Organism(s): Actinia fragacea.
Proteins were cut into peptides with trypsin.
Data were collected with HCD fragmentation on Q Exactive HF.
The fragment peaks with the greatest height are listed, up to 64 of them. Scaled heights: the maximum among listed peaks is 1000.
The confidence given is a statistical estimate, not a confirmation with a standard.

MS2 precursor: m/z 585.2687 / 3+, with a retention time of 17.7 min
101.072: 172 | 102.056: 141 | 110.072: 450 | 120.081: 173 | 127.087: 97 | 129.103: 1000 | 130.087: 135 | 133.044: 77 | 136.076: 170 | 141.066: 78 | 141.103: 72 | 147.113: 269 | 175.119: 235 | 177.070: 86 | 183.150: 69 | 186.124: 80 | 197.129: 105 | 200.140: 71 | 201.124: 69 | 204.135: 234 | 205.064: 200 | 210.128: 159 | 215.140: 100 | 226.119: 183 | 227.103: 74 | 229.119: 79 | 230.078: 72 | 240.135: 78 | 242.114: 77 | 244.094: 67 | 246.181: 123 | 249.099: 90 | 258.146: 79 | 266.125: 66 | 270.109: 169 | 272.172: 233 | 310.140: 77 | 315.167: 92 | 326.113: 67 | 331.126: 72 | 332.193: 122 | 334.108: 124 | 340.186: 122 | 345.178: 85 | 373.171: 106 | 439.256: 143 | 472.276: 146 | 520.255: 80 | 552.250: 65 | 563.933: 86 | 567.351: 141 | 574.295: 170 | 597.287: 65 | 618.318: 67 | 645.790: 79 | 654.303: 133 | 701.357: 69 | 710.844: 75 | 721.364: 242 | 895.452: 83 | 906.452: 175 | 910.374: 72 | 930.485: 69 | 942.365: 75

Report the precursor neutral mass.
1752.784 Da, obtained as 3 × (m/z − 1.00728).

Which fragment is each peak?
{"y1 +K": 147.113, "y2 +G": 204.135, "y3 +Q": 332.193, "y5 +NQ": 574.295, "y6 +F": 721.364, "y11^2": 654.303, "y12^2 +I": 710.844, "b2 +M[Oxidation]G": 205.064, "b3 +E": 334.108, "y1-H2O": 129.103, "y1-NH3": 130.087, "y2-H2O": 186.124, "y3-NH3": 315.167, "y11-NH3^2": 645.790, "b2-CH4SO": 141.066, "b3-CH4SO": 270.109, "a2": 177.070, "prec-CH4SO^3": 563.933, "Q immonium": 101.072, "E immonium": 102.056, "F immonium": 120.081}

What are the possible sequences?
1) M[Oxidation]GEIDNDNKFNQQGK (prob. 99%)

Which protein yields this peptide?
Major antigen-like (LOC116302485, A0A6P8ILG1, Actinia tenebrosa), residues 2639 to 2653.

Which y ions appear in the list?
y1, y2, y3, y5, y6, y11 and y12.